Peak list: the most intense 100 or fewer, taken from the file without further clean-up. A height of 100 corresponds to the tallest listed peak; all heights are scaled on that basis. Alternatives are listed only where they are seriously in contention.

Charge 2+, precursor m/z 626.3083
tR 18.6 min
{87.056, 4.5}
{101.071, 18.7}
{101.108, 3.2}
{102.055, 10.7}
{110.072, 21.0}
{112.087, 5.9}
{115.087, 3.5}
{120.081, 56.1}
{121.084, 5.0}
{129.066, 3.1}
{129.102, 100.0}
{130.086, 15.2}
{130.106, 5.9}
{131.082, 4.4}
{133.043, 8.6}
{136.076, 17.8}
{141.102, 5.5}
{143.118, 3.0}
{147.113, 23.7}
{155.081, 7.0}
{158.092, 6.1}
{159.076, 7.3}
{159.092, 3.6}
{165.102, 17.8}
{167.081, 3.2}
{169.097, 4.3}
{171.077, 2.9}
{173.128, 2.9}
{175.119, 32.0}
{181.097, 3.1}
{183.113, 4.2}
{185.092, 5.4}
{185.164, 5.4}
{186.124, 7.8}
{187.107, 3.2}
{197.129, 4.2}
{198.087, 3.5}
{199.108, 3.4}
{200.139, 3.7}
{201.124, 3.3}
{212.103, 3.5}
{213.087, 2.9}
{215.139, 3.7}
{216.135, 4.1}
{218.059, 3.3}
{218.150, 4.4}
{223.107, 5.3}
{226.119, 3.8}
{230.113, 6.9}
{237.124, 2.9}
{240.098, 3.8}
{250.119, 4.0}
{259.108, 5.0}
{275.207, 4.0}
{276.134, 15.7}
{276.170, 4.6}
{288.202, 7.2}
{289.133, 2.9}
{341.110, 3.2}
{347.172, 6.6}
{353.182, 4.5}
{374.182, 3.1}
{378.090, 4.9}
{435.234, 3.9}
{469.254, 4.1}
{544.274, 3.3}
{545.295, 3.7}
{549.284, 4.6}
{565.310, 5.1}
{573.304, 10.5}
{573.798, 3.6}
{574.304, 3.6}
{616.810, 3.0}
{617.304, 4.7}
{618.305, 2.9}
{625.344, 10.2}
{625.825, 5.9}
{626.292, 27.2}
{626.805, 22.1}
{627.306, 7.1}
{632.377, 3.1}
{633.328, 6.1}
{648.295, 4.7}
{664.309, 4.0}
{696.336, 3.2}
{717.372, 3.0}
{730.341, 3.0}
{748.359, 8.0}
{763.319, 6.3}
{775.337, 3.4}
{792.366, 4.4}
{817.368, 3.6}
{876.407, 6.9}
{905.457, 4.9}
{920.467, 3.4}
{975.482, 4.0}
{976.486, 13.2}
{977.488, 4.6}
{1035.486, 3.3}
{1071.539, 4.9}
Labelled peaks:
147.113: y1
275.207: y2
435.234: y3
549.284: y4
664.309: y5
792.366: y6
905.457: y7
976.486: y8
276.134: b2
347.172: b3
129.102: y1-H2O
130.086: y1-NH3
775.337: y6-NH3
259.108: b2-NH3
617.304: p-H2O++
87.056: imm(N)
101.071: imm(Q)
101.108: imm(K)
120.081: imm(F)
133.043: imm(C(cam))
121.084: imm(F) isotope
130.106: y1-H2O isotope
977.488: y8 isotope
Candidate peptides:
#1 FQALQDNC[Carbamidomethyl]KK | 90%
Chemical formula: C53H86N16O17S | Calculated monoisotopic mass: 1250.6078 Da | Share of listed intensity explained: 41% | Bond coverage: 8 of 9 | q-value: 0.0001 | From protein: Activating signal cointegrator 1 complex subunit 3 (ASCC3, Q8N3C0) | Location: 303-312 | Protein's organism: Homo sapiens | Order not fixed by the main ion series: F1-Q2

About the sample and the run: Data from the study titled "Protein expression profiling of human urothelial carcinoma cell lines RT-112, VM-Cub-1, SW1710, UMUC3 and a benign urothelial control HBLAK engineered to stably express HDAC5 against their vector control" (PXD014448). Organism(s): Homo sapiens. Recorded for this sample: strain: RT-112; material: cultured cells; genotype: empty vector control; health: urothelial carcinoma; medium: DMEM GlutaMAX with 10% fetal calf serum. Cleaved with trypsin. Peptides were fragmented with HCD and the spectra were recorded on Q Exactive.